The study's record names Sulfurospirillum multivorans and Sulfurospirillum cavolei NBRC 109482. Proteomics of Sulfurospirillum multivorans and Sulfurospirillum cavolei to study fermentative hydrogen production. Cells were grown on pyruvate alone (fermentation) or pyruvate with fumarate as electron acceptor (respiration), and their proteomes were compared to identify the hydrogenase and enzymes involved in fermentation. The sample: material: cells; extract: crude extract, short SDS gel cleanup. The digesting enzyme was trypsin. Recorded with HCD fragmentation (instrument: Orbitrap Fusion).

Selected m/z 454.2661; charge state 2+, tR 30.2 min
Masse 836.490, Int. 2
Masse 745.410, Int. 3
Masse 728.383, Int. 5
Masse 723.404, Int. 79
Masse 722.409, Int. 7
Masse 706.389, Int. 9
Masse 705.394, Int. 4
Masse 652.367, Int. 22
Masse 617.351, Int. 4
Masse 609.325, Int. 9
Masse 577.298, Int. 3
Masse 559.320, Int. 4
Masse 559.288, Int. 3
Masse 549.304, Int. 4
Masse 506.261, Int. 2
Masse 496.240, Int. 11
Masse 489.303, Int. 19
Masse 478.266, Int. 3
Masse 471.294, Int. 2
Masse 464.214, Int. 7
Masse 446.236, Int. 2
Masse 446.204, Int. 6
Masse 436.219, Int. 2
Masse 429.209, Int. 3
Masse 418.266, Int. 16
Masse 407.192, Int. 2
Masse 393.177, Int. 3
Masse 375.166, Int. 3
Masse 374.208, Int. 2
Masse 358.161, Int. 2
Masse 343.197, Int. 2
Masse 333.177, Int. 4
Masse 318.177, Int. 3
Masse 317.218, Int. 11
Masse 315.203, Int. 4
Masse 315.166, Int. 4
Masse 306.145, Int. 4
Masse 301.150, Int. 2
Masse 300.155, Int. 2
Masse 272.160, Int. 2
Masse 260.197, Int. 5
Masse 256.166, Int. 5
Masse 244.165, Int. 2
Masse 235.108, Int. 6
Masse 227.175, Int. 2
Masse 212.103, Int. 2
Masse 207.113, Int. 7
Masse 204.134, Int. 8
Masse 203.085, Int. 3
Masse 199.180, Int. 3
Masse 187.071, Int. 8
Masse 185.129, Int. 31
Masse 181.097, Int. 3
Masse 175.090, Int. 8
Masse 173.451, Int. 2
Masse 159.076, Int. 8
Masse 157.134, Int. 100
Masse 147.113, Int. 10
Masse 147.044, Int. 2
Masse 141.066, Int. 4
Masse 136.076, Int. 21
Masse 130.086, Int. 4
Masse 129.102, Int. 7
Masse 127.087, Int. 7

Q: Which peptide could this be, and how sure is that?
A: {"AIAYATGIK": "99%"}

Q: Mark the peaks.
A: 129.10 (y1-H2O), 130.09 (y1-NH3), 136.08 (Imm-Y), 141.07 (int(TG-H2O)), 147.11 (y1), 157.13 (a2), 159.08 (int(TG)), 185.13 (b2), 207.11 (int(AY-CO)), 235.11 (int(AY)), 256.17 (b3), 260.20 (y2), 272.16 (int(TGI)), 306.15 (int(AYA)), 317.22 (y3), 318.18 (y6-NH3 2+), 343.20 (int(ATGI)), 393.18 (int(YATG)), 407.19 (int(AYAT)), 418.27 (y4), 471.29 (y5-H2O), 489.30 (y5), 652.37 (y6), 705.39 (y7-H2O), 723.40 (y7), 836.49 (y8)
Apparently also in the isolation window: GELLYEGK, 2+, precursor 454.74. Ions: 187.07 (b2), 204.13 (y2), 300.16 (b3), 333.18 (y3), 496.24 (y4), 609.33 (y5), 722.41 (y6)